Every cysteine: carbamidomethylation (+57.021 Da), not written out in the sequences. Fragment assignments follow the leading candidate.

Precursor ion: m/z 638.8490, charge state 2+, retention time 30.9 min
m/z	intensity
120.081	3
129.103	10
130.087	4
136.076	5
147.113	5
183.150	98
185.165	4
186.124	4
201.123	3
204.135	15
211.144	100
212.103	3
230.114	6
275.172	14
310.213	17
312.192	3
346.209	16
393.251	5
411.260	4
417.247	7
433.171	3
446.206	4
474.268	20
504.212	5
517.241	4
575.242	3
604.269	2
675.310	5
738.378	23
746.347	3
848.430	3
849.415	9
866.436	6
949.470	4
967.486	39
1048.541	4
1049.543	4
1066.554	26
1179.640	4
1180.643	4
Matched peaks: 211.144 [b2] | 183.150 [a2] | 967.486 [y10] | 1066.554 [y11] | 738.378 [y8] | 474.268 [y6] | 310.213 [b3] | 346.209 [y4] | 204.135 [y2] | 275.172 [y3] | 129.103 [y1-H2O] | 849.415 [y9-NH3] | 417.247 [y5] | 230.114 [internal TQ] | 866.436 [y9] | 393.251 [b4-H2O] | 136.076 [Y immonium] | 147.113 [y1] | 949.470 [y10-H2O] | 411.260 [b4] | 186.124 [y2-H2O] | 1180.643 [y12 M+1] | 1179.640 [y12] | 1049.543 [y11-H2O M+1] | 130.087 [y1-NH3] | 1048.541 [y11-H2O] | 201.123 [internal VT] | 212.103 [internal TQ-H2O] | 848.430 [y9-H2O]
Call: PLVTQTYGAAAGK
Probability: 0.99
Elemental formula: C57H93N15O18
Error: +0.9 ppm
Share of listed intensity explained: 92%
Cleavages seen: 11 of 12
Species: Homo sapiens
Observed mass: 1275.683 Da

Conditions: Sample species: Homo sapiens. Fragmentation mode: HCD.